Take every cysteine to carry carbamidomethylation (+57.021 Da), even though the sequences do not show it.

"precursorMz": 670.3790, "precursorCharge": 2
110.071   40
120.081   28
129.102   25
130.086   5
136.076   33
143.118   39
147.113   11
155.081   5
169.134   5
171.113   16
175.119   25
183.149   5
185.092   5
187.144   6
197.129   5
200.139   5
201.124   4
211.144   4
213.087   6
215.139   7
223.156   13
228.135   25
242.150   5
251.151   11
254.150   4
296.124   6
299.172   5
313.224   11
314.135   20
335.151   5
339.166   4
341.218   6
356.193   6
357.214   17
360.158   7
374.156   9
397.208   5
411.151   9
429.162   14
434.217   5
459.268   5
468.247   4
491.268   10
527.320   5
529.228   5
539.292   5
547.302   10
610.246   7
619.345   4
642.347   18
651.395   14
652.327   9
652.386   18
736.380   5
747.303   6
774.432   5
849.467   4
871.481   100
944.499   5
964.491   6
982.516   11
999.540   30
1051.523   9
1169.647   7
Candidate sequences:
#1 GIGIQPNILVCR: 0.99
Mods: only the fixed ones
Molecular formula: C58H102N18O16S
Calculated mass: 1338.7442 Da
Precursor error: -0.6 ppm
Bond coverage: 9 of 11
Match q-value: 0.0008
Protein match: CTP synthase (pyrG, A0A857DP54)
Location: 201-212
Taxon: Dehalobacter restrictus
Measured neutral mass: 1338.743 Da
Order taken from the database: G1-I2, N7-I8
Peak identities:
| m/z | ion |
|---|---|
| 175.119 | y1+ |
| 335.151 | y2+ |
| 434.217 | y3+ |
| 547.302 | y4+ |
| 774.432 | y6+ |
| 871.481 | y7+ |
| 999.540 | y8+ |
| 1169.647 | y10+ |
| 171.113 | b2+ |
| 228.135 | b3+ |
| 341.218 | b4+ |
| 982.516 | y8-NH3+ |
| 143.118 | a2+ |
| 200.139 | a3+ |
| 313.224 | a4+ |
| 299.172 | int(GIQ) |

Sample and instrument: Protease for the digest: trypsin. Acquisition details: instrument Orbitrap Exploris 480, fragmentation HCD.